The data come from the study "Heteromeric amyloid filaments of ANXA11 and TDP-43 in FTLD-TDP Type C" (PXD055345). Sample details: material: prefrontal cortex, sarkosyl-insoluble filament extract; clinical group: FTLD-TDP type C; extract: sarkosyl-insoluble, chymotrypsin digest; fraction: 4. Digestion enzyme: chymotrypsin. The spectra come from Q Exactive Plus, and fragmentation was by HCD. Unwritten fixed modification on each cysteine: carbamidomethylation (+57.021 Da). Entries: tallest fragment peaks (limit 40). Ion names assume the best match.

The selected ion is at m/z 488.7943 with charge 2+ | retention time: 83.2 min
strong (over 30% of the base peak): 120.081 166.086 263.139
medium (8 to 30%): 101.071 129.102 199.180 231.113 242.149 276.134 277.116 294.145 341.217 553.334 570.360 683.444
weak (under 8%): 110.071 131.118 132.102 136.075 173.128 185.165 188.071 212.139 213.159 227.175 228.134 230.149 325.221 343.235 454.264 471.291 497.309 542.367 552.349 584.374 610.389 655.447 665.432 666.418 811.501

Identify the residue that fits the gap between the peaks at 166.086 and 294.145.
Subtraction gives 128.059, which matches the residue mass of glutamine (Q) (128.059).

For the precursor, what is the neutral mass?
The value is 975.574 Da, the product of (m/z − 1.00728) and 2.

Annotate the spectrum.
101.071 Imm-Q; 120.081 Imm-F; 166.086 y1; 185.165 internal VI-28; 212.139 b2-18; 213.159 internal VI; 228.134 internal QV; 230.149 b2; 242.149 internal LQ; 276.134 y2-18; 277.116 y2-17; 294.145 y2; 325.221 b3-18; 341.217 internal LQV; 343.235 b3; 454.264 b4-17; 471.291 b4; 542.367 a5; 552.349 b5-18; 553.334 b5-17; 570.360 b5; 655.447 a6; 665.432 b6-18; 666.418 b6-17; 683.444 b6; 811.501 b7

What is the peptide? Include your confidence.
TKLQVIQF (confidence 90%); else KTLAVGIQF (confidence 10%)
Another sequence also explains some of the peaks.

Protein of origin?
Short-chain specific acyl-CoA dehydrogenase, mitochondrial (ACADS, P16219), residues 305 to 312.